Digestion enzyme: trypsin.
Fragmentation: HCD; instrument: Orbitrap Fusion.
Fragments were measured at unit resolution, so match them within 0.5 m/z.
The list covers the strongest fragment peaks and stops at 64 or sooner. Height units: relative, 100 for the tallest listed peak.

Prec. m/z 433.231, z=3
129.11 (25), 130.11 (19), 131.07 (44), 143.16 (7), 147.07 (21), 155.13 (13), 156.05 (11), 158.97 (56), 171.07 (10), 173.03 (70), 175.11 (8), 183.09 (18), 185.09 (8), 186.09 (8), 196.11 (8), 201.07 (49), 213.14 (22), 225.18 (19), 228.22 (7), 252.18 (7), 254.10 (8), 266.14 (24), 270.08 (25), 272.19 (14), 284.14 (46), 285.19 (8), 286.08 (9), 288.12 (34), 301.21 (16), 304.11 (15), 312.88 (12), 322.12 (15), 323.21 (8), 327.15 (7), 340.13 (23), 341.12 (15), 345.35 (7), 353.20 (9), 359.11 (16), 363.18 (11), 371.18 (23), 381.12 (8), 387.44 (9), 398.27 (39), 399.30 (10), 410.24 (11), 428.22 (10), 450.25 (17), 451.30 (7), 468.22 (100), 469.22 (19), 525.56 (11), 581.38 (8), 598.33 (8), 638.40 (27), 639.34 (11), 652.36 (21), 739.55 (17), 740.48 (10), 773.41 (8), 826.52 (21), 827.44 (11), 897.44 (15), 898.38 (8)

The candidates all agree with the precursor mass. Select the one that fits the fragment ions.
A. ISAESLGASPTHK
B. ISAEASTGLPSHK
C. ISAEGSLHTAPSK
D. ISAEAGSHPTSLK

B (ISAEASTGLPSHK). Totals of matched b and y ions: 6 for A, 12 for B, 6 for C and 6 for D.

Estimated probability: 0.99
Annotation:
147.07  y1+
284.14  y2+
371.18  y3+
468.22  y4+
581.38  y5+
638.40  y6+
826.52  y8+
897.44  y9+
201.07  b2+
272.19  b3+
359.11  b8++
129.11  y1-H2O+
266.14  y2-H2O+
353.20  y3-H2O+
450.25  y4-H2O+
183.09  b2-H2O+
254.10  b3-H2O+
173.03  a2+
469.22  y4+ iso1
639.34  y6+ iso1
827.44  y8+ iso1
898.38  y9+ iso1